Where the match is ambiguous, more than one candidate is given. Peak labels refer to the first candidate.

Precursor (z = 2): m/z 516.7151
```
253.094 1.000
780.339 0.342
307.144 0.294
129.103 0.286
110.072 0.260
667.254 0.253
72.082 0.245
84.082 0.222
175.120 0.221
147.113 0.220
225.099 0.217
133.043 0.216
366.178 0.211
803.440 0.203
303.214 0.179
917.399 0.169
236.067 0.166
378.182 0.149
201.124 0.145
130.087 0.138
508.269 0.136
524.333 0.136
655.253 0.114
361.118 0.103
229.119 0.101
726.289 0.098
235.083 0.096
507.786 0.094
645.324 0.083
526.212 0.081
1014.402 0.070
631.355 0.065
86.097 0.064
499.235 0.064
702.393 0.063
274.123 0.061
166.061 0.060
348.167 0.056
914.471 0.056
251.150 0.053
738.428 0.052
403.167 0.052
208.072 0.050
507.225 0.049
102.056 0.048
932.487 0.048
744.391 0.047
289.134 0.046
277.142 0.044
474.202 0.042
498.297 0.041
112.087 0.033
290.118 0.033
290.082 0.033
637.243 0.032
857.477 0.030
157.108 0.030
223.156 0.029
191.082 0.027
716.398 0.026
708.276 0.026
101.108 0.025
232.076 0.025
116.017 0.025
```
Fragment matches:
mz,ion
147.113,y1
307.144,y2
378.182,y3
507.225,y4
667.254,y5
780.339,y6
917.399,y7
253.094,b2
366.178,b3
526.212,b4
655.253,b5
726.289,b6
129.103,y1-H2O
130.087,y1-NH3
289.134,y2-H2O
290.118,y2-NH3
235.083,b2-H2O
348.167,b3-H2O
637.243,b5-H2O
708.276,b6-H2O
225.099,a2
223.156,HL-CO internal
232.076,AC[Carbamidomethyl] internal
251.150,HL internal
274.123,LC[Carbamidomethyl] internal
290.082,C[Carbamidomethyl]E internal
361.118,C[Carbamidomethyl]EA internal
403.167,LC[Carbamidomethyl]E internal
474.202,LC[Carbamidomethyl]EA internal
84.082,immonium K-NH3
86.097,immonium L/I
101.108,immonium K
102.056,immonium E
110.072,immonium H
133.043,immonium C(cam)
Candidate sequences:
1. DHLC[Carbamidomethyl]EAC[Carbamidomethyl]K (confidence 99%)
PTMs: carbamidomethylation on C4 and carbamidomethylation on C7
Elemental formula: C40H65N13O15S2
Precursor error: -0.8 ppm
Intensity explained: 67%
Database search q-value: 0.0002
Protein: Histidine--tRNA ligase (hisS, A0ABY3ZAT1)
Organism: Streptomyces rimosus
Neutral mass: 1031.416 Da
Order taken from the database: none

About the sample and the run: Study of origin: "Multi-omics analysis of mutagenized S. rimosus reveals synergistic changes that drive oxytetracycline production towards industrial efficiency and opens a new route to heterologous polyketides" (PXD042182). Species of origin: Streptomyces rimosus subsp. rimosus. Digested with trypsin. Acquisition was done on Q Exactive HF. These are deconvoluted peaks, so an ion of higher charge, the precursor included, can appear at its 1+ m/z.